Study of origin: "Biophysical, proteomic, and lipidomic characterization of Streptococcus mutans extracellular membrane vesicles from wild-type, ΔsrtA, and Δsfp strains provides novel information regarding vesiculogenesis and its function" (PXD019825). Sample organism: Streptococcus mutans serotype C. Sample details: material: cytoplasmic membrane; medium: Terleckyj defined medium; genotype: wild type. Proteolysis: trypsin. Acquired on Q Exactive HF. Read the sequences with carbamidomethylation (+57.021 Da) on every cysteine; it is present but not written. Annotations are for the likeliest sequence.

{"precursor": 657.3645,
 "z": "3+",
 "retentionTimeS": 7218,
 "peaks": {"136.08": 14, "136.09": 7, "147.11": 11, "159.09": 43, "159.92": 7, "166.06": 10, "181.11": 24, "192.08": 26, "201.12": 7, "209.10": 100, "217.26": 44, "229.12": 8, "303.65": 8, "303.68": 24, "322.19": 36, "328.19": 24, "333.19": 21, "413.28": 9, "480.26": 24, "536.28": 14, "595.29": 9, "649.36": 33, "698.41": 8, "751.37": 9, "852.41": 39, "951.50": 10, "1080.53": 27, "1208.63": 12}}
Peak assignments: 147.11 y1 | 159.09 immonium W | 181.11 a2 | 201.12 int VT | 209.10 b2 | 229.12 int DL | 322.19 b3 | 328.19 int IVD | 333.19 y2 | 480.26 y3 | 536.28 b5 | 595.29 y4 | 649.36 b6 | 751.37 y6 | 852.41 y7 | 951.50 y8 | 1080.53 y9 | 1208.63 y10
Ranked matches:
#1 AHIVDLIKEVTGVDFWK - 99%
Elemental formula: C93H144N22O25 | Mass error: +2.2 ppm | Cleavages seen: 13 of 16 | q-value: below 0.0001